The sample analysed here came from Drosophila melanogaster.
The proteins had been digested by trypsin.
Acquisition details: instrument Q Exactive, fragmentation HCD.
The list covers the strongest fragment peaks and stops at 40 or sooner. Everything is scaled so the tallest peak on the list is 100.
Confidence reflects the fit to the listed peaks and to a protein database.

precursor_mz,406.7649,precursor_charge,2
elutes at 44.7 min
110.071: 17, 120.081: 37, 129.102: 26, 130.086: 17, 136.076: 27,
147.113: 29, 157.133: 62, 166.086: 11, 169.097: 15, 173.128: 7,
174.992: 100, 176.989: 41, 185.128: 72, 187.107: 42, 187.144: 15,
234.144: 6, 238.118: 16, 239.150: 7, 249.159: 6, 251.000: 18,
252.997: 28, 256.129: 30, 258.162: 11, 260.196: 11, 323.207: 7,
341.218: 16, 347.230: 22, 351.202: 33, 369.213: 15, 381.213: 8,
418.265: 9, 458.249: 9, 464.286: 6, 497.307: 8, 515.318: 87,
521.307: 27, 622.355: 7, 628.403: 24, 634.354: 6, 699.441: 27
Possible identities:
#1 IALPASIK (secure, 99%)
PTMs: none; Precursor error: -1.8 ppm; Bond coverage: 7 of 7; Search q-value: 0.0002; Protein: LD20667p (Zir, Q9VPI9); Location: 663-670; Species: Drosophila melanogaster; Observed mass: 811.515 Da; Residues whose order the peaks leave open: none
Annotated peaks: y1 (147.113), y2 (260.196), y3 (347.230), y4 (418.265), y5 (515.318), y5^2+ (258.162), y6 (628.403), y7 (699.441), b2 (185.128), y1-H2O (129.102), y1-NH3 (130.086), y5-H2O (497.307), y5-H2O^2+ (249.159), y7-H2O^2+ (341.218), a2 (157.133), int PA (169.097), int PAS-H2O (238.118), int PAS (256.129), int LPAS (369.213)